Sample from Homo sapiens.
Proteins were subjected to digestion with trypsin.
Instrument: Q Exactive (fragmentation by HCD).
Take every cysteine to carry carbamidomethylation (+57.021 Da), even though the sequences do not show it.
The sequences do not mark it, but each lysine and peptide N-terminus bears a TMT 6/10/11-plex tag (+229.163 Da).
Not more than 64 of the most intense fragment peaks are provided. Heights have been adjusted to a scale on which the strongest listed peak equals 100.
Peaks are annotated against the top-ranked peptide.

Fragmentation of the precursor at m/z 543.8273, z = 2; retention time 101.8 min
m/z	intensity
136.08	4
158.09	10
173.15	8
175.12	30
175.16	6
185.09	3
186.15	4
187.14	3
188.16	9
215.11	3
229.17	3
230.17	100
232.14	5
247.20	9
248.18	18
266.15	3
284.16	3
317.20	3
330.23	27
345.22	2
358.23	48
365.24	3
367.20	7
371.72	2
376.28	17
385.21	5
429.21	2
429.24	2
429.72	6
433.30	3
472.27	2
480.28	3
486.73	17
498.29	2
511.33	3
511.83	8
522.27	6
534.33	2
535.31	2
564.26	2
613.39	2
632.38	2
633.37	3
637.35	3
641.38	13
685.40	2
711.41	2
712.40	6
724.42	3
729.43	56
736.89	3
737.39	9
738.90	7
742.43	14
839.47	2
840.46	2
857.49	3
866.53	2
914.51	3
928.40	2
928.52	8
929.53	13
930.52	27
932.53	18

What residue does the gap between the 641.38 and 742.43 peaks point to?
Peak-to-peak difference 101.05; matches threonine (T), residue mass 101.05.

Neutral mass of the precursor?
First m/z − 1.00728, then × 2: 1085.640 Da.

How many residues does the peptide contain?
A total of 8 residues.

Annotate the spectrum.
158.09 [y1-NH3], 175.12 [y1], 215.11 [y2-NH3], 230.17 [cleaved tag], 232.14 [y2], 266.15 [internal PSV-H2O], 284.16 [internal PSV], 330.23 [a1], 345.22 [y3], 358.23 [b1], 385.21 [internal PSVT], 429.24 [y4-NH3], 498.29 [internal PSVTI], 535.31 [prec-NH3 2+], 613.39 [a4], 632.38 [y6], 641.38 [b4], 711.41 [y7-H2O], 712.40 [y7-NH3], 724.42 [b5-H2O], 729.43 [y7], 742.43 [b5]

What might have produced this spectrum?
QPSVTIGR (firm, 98%)

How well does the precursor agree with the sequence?
The m/z calculates to 543.8271, so the error is +0.4 ppm.

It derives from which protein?
Forkhead box protein K1 (FOXK1, P85037), residues 120 to 127.

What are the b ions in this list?
b1, b4 and b5.